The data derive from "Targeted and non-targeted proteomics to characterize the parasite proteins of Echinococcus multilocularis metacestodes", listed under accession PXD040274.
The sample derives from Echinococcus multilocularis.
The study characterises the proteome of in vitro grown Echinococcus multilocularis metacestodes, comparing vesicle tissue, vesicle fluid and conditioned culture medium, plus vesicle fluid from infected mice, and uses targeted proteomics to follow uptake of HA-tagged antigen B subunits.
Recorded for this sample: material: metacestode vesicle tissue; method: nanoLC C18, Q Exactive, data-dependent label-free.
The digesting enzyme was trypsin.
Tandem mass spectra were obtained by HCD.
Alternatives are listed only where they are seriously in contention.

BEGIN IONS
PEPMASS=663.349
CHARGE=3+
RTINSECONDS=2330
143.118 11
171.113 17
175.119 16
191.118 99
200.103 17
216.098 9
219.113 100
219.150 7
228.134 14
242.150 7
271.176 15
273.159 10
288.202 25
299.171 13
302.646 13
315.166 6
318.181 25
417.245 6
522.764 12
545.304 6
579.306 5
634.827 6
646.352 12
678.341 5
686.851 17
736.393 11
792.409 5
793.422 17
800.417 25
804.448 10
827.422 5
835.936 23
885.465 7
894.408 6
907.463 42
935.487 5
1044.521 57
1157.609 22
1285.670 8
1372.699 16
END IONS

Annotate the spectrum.
ion	m/z
y1	175.119
y2	288.202
y3	417.245
y4	545.304
y4++	273.159
y5	646.352
y6	793.422
y7	907.463
y8	1044.521
y8++	522.764
y9	1157.609
y9++	579.306
y10	1285.670
y11	1372.699
y11++	686.851
y12++	736.393
y14++	800.417
y15++	835.936
y16++	885.465
b2	219.113
b3	318.181
y2-NH3	271.176
y5-NH3++	315.166
y10-NH3++	634.827
y11-NH3++	678.341
y15-NH3++	827.422
a2	191.118
internal-VA-CO	143.118
internal-VA	171.113
internal-AGA	200.103
internal-SQ	216.098
internal-VAG	228.134
internal-QL	242.150
internal-VAGA	299.171

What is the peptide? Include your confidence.
AFVAGAVSQLHNFTQELR (high, 99%)